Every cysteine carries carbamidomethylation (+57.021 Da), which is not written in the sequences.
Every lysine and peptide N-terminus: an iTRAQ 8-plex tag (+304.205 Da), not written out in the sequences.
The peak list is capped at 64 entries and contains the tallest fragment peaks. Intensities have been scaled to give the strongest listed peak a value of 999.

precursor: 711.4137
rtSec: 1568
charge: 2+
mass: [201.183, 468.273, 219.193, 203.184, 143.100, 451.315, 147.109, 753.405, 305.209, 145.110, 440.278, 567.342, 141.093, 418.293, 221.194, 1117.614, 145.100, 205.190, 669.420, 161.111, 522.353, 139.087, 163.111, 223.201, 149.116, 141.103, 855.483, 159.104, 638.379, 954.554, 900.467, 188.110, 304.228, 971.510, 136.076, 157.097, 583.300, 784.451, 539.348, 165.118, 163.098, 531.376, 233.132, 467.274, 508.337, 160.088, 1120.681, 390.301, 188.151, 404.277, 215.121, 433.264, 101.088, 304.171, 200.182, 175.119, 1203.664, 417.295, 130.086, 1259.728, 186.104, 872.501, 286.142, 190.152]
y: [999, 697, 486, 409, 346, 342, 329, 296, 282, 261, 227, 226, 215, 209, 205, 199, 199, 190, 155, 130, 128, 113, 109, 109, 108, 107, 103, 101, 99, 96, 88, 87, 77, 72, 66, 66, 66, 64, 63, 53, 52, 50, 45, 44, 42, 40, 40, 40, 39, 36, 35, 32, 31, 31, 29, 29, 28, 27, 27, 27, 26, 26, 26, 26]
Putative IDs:
- YVADFAK: very strong, 99%
Molecular formula: C53[13C]14H104N14[15N]2O17
Calculated monoisotopic mass: 1420.8176 Da
Precursor mass error: -3.3 ppm
Explained intensity: 33%
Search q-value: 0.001
Protein: Ribulose-phosphate 3-epimerase (rpe, B0JKD7)
Location: 82-88
Precursor neutral mass: 1420.813 Da
Interpreted peaks: immonium Y (136.076), cleaved tag (305.209), a1 (440.278), y1 (451.315), b1 (468.273), y2 (522.353), a2 (539.348), b2 (567.342), b3 (638.379), y3 (669.420), b4 (753.405), y4 (784.451), y5 (855.483), b5 (900.467), y6 (954.554), b6 (971.510)

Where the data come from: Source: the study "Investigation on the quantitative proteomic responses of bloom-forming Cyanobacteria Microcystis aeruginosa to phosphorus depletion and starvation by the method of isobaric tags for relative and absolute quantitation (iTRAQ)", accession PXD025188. This sample is of Microcystis aeruginosa origin. Cells ground in liquid nitrogen, TCA/acetone precipitation, SDT lysis, FASP trypsin digestion, 8-plex iTRAQ labelling, pooled, SCX fractionation into 15 fractions, C18 nanoLC-MS/MS (60 min) on Q Exactive, positive mode, top-10 HCD. The proteins had been digested by trypsin. Acquisition: HCD on Q Exactive HF.